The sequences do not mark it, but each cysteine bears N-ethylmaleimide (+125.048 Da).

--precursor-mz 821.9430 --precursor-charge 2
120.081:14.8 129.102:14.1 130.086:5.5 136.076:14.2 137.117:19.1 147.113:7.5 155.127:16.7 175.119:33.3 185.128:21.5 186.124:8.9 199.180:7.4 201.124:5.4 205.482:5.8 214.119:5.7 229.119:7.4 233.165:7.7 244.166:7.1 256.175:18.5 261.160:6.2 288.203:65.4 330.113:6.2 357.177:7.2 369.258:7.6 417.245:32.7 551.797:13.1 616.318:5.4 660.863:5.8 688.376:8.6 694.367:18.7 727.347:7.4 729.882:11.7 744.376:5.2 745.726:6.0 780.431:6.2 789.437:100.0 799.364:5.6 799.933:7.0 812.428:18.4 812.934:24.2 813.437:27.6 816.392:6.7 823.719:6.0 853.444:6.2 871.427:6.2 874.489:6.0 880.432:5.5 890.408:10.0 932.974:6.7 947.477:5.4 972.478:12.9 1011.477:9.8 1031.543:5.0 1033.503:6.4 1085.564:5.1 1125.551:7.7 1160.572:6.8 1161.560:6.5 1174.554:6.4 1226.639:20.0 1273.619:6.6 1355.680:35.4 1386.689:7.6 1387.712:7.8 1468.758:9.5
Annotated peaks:
175.12 → y1 +R
288.20 → y2 +L
417.25 → y3 +E
688.38 → y5 +RD
551.80 → y9(2+)
616.32 → y10(2+) +E
729.88 → y12(2+) +LN
185.13 → b2 +IA
1226.64 → b11
1355.68 → b12 +E
1468.76 → b13 +L
871.43 → y7-NH3
972.48 → y8-NH3
1085.56 → y9-NH3
812.93 → prec-H2O(2+)
357.18 → internal LNE
813.44 → prec-H2O(2+) iso1
Candidate: IALNEITAERDELR (very strong, 99%)
Theoretical neutral mass: 1641.8686 Da
Error: +1.7 ppm
Organism: Drosophila melanogaster
Precursor neutral mass: 1641.871 Da
Order taken from the database: I1-A2, L3-N4, I6-E9, R10-D11

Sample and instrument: Sample organism: Drosophila melanogaster. Recorded for this sample: strain: S2R+; material: cells; silac mix: Hakai knockdown (heavy) vs lacZ control knockdown (light), forward. Proteins were proteolysed with trypsin. Acquired on Q Exactive Plus with HCD.